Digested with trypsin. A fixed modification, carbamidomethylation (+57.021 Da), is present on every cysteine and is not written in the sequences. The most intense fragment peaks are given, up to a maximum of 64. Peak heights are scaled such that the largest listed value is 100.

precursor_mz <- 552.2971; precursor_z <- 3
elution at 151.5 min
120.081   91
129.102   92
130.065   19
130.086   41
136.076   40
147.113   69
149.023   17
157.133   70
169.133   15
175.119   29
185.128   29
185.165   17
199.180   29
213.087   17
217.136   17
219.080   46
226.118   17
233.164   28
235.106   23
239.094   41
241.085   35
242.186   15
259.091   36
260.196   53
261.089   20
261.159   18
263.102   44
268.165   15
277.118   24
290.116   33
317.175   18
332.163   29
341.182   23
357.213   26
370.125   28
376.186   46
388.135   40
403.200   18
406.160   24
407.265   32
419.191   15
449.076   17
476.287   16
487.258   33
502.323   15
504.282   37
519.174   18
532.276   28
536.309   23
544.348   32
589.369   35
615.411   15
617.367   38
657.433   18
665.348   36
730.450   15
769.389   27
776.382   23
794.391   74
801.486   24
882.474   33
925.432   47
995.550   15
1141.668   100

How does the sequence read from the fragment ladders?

For the precursor at m/z 552.2971 in charge state 3+, the neutral mass is 1653.869 Da.

y series, read from the C-terminus, starting from water plus a proton (19.018):
y1 147.113: +128.095 = K
y2 260.196: +113.083 = L/I
y3 407.265: +147.069 = F
y4 536.309: +129.044 = E
y5 665.348: +129.039 = E
y6 794.391: +129.043 = E
y7 925.432: +131.041 = M
From the final y ion to the full peptide (MH+): 729.44 = a gap of unknown composition

Beginning at a proton (1.007), read the b ions from the N-terminus:
b2 242.186: +241.179 = perhaps K + L/I (order unknown)
b3 357.213: +115.027 = D
b4 504.282: +147.069 = F
b5 617.367: +113.085 = L/I
b6 730.450: +113.083 = L/I

From these steps alone: <gap 241.179>DFLLMEEEFLK. L is written for L/I.

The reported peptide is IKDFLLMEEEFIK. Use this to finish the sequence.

241.179 Da is IK, whose residues add up to 241.179.
Peptide mass: 1653.869 Da (calculated).

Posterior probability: 99%
Fragment annotation: 129.102 (y1-H2O+), 120.081 (Imm-F), 794.391 (y6+), 147.113 (y1+), 260.196 (y2+), 925.432 (y7+), 376.186 (int(DFL)), 130.086 (y1-NH3+), 388.135 (int(EEE)), 617.367 (b5+), 504.282 (b4+), 665.348 (y5+), 589.369 (a5+), 487.258 (b4-NH3+), 407.265 (y3+), 370.125 (int(EEE-H2O)), 357.213 (b3+), 406.160 (int(EEF)), 536.309 (y4+), 776.382 (y6-H2O+), 519.174 (int(MEEE)), 476.287 (a4+), 242.186 (b2+), 730.450 (b6+)
Further peaks fit a co-eluting peptide: LAM[+15.9949]AIPDKWIELLK (3+, m/z 552.98): 185.128 (b2+), 332.163 (b3+), 403.200 (b4+), 502.323 (y4+), 615.411 (y5+), 801.486 (y6+), 1141.668 (y9+)